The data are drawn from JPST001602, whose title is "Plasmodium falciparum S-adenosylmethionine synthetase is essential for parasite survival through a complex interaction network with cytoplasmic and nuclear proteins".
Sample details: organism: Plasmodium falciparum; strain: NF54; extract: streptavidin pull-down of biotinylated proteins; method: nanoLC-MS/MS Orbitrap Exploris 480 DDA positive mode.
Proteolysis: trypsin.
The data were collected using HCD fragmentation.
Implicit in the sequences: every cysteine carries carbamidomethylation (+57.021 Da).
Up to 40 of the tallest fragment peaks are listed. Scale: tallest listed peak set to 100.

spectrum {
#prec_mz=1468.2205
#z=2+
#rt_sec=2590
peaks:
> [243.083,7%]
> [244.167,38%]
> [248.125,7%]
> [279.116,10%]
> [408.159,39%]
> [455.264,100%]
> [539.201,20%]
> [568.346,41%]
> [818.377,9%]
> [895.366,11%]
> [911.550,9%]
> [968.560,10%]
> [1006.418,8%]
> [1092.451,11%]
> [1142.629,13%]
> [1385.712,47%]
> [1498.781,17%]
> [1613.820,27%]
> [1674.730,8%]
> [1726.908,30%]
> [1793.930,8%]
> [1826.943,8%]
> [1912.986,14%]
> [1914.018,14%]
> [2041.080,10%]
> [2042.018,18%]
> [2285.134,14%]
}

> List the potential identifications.
MFEMINEGASVIDIGGESSGPFVIPNPK - confident

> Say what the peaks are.
y4 (455.264), y14 (1385.712), y5 (568.346), b3 (408.159), y2 (244.167), y17 (1726.908), y16 (1613.820), b4 (539.201), y15 (1498.781), y19 (1912.986), y11 (1142.629), b7 (895.366), b10-H2O (1092.451), y9 (968.560), b2 (279.116), y21 (2041.080), y8 (911.550), b9-NH3 (1006.418)

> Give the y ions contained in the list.
y2, y4, y5, y8, y9, y11, y14, y15, y16, y17, y19 and y21.

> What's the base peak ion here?
m/z 455.264 corresponds to y4, i.e. the last 4 residues (PNPK), charge 1+.

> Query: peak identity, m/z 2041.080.
The identity of the m/z 2041.080 peak is y21: the last 21 residues (GASVIDIGGESSGPFVIPNPK), charge 1+.